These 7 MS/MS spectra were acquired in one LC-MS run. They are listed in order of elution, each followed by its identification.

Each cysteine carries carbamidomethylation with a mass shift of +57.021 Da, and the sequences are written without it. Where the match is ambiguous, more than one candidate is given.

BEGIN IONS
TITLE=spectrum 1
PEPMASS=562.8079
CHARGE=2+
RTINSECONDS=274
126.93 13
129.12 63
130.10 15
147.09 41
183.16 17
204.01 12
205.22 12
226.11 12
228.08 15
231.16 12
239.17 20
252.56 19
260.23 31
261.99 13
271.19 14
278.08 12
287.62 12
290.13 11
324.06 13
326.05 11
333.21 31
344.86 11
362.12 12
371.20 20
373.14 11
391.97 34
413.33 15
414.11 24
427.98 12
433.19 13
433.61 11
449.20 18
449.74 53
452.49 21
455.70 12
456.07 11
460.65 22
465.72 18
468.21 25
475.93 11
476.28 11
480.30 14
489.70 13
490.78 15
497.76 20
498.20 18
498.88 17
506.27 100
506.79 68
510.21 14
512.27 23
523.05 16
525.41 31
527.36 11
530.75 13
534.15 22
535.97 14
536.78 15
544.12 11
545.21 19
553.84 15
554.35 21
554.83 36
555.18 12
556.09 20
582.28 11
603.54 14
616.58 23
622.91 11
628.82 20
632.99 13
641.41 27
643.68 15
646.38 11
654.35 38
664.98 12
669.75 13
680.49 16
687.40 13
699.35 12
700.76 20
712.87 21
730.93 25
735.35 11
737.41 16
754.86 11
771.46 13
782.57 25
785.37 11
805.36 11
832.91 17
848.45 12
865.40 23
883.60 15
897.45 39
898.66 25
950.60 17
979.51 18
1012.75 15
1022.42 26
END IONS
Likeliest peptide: INDKEHQLK (0.99)
Mass error: +2.4 ppm | Share of listed intensity explained: 29% | Order taken from the database: none
Peak identities:
mz,ion
147.09,y(1)
260.23,y(2)
525.41,y(4)
654.35,y(5)
782.57,y(6)
391.97,y(6)^2
897.45,y(7)
449.74,y(7)^2
506.27,y(8)^2
228.08,b(2)
737.41,b(6)
865.40,b(7)
129.12,y(1)-H2O
371.20,y(3)-NH3
326.05,b(3)-NH3
582.28,b(5)-H2O
553.84,parent-H2O^2

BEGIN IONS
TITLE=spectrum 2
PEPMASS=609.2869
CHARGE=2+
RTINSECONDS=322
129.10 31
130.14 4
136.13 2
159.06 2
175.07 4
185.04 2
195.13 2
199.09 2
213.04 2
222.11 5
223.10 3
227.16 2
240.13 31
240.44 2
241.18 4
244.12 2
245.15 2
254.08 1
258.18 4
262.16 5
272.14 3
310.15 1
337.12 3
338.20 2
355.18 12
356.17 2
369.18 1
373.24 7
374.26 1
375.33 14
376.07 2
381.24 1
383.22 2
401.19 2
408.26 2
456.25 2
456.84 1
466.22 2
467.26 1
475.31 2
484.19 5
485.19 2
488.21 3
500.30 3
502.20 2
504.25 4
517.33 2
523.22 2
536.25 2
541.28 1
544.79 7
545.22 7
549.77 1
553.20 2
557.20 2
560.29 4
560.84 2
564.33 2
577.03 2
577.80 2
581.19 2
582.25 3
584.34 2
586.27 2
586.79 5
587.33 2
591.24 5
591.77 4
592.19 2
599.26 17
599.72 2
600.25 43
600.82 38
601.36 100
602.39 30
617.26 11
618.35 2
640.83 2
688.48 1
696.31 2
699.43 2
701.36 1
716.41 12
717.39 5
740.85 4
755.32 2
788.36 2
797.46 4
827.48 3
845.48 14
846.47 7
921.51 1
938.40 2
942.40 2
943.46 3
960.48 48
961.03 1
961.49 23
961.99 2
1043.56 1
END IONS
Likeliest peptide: EKDEDPELSR (0.99)
Mass error: +1.7 ppm | Share of listed intensity explained: 61% | Order taken from the database: none
Peak identities:
mz,ion
175.07,y(1)
262.16,y(2)
375.33,y(3)
504.25,y(4)
601.36,y(5)
716.41,y(6)
845.48,y(7)
960.48,y(8)
544.79,y(9)^2
258.18,b(2)
373.24,b(3)
617.26,b(5)
245.15,y(2)-NH3
584.34,y(5)-NH3
827.48,y(7)-H2O
942.40,y(8)-H2O
943.46,y(8)-NH3
240.13,b(2)-H2O
355.18,b(3)-H2O
484.19,b(4)-H2O
599.26,b(5)-H2O
600.25,parent-H2O^2
374.26,b(3) isotope
602.39,y(5) isotope
618.35,b(5) isotope
717.39,y(6) isotope
846.47,y(7) isotope

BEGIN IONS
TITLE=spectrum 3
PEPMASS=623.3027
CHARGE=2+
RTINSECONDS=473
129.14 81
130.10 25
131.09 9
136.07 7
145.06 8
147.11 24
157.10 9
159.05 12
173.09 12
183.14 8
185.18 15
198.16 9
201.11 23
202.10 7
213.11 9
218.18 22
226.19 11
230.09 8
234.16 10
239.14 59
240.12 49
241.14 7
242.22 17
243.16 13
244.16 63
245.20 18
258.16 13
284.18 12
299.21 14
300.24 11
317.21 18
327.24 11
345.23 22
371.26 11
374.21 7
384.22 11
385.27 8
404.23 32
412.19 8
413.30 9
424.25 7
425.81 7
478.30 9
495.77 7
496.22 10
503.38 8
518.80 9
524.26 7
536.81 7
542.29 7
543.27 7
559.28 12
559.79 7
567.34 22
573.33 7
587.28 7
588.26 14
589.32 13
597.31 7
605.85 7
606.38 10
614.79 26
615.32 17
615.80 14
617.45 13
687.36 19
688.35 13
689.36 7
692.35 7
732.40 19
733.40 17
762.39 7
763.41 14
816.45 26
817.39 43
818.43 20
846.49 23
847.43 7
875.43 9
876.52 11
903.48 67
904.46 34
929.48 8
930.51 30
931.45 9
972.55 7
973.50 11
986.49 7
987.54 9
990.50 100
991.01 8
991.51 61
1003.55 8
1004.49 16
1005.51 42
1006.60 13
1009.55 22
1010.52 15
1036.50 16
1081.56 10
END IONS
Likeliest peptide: GTGTIEVDNDPK (0.90)
Mass error: +1.9 ppm | Share of listed intensity explained: 19% | Order taken from the database: G1-T2, G3-T4, D8-D10
Peak identities:
mz,ion
147.11,y(1)
244.16,y(2)
588.26,y(5)
687.36,y(6)
816.45,y(7)
929.48,y(8)
159.05,b(2)
317.21,b(4)
559.28,b(6)
129.14,y(1)-H2O
226.19,y(2)-H2O
198.16,b(3)-H2O
299.21,b(4)-H2O
412.19,b(5)-H2O
1081.56,b(11)-H2O

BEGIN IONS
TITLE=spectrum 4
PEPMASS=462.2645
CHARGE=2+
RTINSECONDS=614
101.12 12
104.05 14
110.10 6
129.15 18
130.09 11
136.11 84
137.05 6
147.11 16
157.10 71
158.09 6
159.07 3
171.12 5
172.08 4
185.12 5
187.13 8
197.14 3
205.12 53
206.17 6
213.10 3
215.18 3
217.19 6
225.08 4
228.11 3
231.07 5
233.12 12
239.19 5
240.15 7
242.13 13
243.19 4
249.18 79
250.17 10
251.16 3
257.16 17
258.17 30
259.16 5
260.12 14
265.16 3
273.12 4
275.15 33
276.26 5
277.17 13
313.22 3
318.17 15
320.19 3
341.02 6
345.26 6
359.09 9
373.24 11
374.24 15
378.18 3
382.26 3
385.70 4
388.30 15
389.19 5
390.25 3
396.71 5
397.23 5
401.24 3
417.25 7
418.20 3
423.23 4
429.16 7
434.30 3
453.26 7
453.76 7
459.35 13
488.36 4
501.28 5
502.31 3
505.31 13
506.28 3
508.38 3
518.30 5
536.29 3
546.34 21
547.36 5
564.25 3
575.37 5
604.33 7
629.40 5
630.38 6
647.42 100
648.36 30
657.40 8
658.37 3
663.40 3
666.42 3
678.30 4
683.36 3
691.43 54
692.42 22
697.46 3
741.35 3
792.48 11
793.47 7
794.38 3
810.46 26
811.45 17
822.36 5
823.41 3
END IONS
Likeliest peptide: LYTSALQK (0.99)
Mass error: +2.2 ppm | Share of listed intensity explained: 47% | Order taken from the database: none
Peak identities:
mz,ion
147.11,y(1)
275.15,y(2)
388.30,y(3)
459.35,y(4)
546.34,y(5)
647.42,y(6)
810.46,y(7)
277.17,b(2)
378.18,b(3)
536.29,b(5)
129.15,y(1)-H2O
257.16,y(2)-H2O
258.17,y(2)-NH3
629.40,y(6)-H2O
630.38,y(6)-NH3
792.48,y(7)-H2O
518.30,b(5)-H2O
249.18,a(2)
136.11,imm. Y
389.19,y(3) isotope
547.36,y(5) isotope
648.36,y(6) isotope
811.45,y(7) isotope

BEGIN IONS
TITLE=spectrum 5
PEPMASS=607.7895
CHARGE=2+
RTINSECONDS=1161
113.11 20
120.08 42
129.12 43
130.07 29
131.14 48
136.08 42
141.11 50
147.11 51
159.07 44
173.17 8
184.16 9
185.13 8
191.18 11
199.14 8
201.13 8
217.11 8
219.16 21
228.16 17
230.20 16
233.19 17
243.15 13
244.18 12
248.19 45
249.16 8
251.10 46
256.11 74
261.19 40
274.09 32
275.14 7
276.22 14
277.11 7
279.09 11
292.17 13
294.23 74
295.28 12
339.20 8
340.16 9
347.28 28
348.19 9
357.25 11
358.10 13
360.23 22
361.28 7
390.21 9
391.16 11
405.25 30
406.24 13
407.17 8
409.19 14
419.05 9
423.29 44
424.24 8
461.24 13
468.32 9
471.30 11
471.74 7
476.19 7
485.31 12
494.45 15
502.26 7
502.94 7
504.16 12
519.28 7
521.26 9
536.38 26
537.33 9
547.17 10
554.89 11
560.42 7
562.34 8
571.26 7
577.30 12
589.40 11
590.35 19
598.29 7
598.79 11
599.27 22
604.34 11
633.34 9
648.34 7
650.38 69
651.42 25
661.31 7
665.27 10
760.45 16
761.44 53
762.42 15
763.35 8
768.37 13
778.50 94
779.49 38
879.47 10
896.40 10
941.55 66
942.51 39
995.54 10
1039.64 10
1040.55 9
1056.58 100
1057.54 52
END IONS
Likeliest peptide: GTDYQNLEFK (0.99)
Mass error: +2.4 ppm | Share of listed intensity explained: 56% | Order taken from the database: G1-T2
Peak identities:
mz,ion
147.11,y(1)
294.23,y(2)
423.29,y(3)
536.38,y(4)
650.38,y(5)
778.50,y(6)
941.55,y(7)
471.30,y(7)^2
1056.58,y(8)
159.07,b(2)
274.09,b(3)
129.12,y(1)-H2O
276.22,y(2)-H2O
405.25,y(3)-H2O
519.28,y(4)-NH3
633.34,y(5)-NH3
760.45,y(6)-H2O
141.11,b(2)-H2O
256.11,b(3)-H2O
547.17,b(5)-H2O
661.31,b(6)-H2O
131.14,a(2)
409.19,a(4)
598.79,parent-H2O^2
120.08,imm. F
136.08,imm. Y
424.24,y(3) isotope
537.33,y(4) isotope
651.42,y(5) isotope
779.49,y(6) isotope
942.51,y(7) isotope
1057.54,y(8) isotope

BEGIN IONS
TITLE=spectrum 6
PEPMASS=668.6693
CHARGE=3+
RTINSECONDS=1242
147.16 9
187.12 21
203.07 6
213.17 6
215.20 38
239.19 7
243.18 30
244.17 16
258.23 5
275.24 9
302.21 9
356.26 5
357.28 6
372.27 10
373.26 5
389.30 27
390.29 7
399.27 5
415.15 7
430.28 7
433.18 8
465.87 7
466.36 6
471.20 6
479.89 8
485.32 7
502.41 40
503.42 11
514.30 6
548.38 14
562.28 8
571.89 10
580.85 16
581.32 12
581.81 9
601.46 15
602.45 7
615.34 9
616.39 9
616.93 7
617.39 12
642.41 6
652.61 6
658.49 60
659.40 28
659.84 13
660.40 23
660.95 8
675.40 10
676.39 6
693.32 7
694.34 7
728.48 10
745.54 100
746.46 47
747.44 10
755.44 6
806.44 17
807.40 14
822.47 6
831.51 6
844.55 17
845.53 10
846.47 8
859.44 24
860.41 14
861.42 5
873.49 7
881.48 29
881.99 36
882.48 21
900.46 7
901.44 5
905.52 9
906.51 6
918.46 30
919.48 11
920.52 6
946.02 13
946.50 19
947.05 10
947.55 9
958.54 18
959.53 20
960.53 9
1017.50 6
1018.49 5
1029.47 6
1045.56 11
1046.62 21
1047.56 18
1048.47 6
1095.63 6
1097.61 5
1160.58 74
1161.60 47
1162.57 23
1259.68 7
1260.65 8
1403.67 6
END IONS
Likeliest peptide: IESEREDVSDVSGVLNQK (0.99)
Mass error: +2.7 ppm | Share of listed intensity explained: 59% | Order taken from the database: S3-R5
Peak identities:
mz,ion
147.16,y(1)
275.24,y(2)
389.30,y(3)
502.41,y(4)
601.46,y(5)
658.49,y(6)
745.54,y(7)
844.55,y(8)
959.53,y(9)
1046.62,y(10)
1260.65,y(12)
881.48,y(16)^2
946.02,y(17)^2
243.18,b(2)
615.34,b(5)
859.44,b(7)
430.28,b(7)^2
958.54,b(8)
479.89,b(8)^2
1045.56,b(9)
1160.58,b(10)
580.85,b(10)^2
1259.68,b(11)
1403.67,b(13)
258.23,y(2)-NH3
372.27,y(3)-NH3
485.32,y(4)-NH3
728.48,y(7)-NH3
571.89,b(10)-H2O^2
215.20,a(2)
302.21,a(3)
390.29,y(3) isotope
503.42,y(4) isotope
602.45,y(5) isotope
659.40,y(6) isotope
746.46,y(7) isotope
845.53,y(8) isotope
860.41,b(7) isotope
960.53,y(9) isotope
1161.60,b(10) isotope

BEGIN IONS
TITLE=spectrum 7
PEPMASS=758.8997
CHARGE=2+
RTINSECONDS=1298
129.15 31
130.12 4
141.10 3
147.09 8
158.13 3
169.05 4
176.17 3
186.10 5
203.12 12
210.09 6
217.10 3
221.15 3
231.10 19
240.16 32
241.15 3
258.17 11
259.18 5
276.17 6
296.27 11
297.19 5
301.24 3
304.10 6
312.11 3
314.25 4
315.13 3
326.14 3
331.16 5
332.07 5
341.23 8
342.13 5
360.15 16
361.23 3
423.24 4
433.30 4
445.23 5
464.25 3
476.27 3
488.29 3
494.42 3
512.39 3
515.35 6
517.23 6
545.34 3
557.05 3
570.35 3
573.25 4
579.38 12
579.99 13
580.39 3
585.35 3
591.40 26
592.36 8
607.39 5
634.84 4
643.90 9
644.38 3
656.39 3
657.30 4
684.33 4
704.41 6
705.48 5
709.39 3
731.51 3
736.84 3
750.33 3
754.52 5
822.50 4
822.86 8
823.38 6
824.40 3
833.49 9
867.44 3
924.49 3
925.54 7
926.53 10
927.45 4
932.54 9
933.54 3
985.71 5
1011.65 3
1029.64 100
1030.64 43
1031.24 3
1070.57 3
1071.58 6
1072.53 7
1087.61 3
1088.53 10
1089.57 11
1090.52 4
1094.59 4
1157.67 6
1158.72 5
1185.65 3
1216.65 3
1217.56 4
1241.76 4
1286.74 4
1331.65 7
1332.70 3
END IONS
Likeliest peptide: TEEKPVELPAFEK (0.99)
Mass error: +1.8 ppm | Share of listed intensity explained: 54% | Order taken from the database: T1-E2
Peak identities:
mz,ion
147.09,y(1)
276.17,y(2)
423.24,y(3)
494.42,y(4)
591.40,y(5)
704.41,y(6)
833.49,y(7)
932.54,y(8)
1029.64,y(9)
1157.67,y(10)
579.38,y(10)^2
1286.74,y(11)
643.90,y(11)^2
231.10,b(2)
360.15,b(3)
488.29,b(4)
585.35,b(5)
684.33,b(6)
926.53,b(8)
1094.59,b(10)
1241.76,b(11)
129.15,y(1)-H2O
258.17,y(2)-H2O
476.27,y(4)-H2O
1011.65,y(9)-H2O
203.12,a(2)
656.39,a(6)
361.23,b(3) isotope
592.36,y(5) isotope
927.45,b(8) isotope
933.54,y(8) isotope
1030.64,y(9) isotope
1158.72,y(10) isotope

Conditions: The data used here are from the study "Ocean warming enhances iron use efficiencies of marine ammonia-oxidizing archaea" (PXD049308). Material from Nitrosopumilus maritimus SCM1 was analysed. Experimental condition: strain: SCM1; material: whole cells; medium: trace metal clean medium with 1 mM ammonia. Enzyme: trypsin. The spectra were recorded on Orbitrap Fusion. Low-resolution MS/MS; allow 0.5 m/z on fragment masses.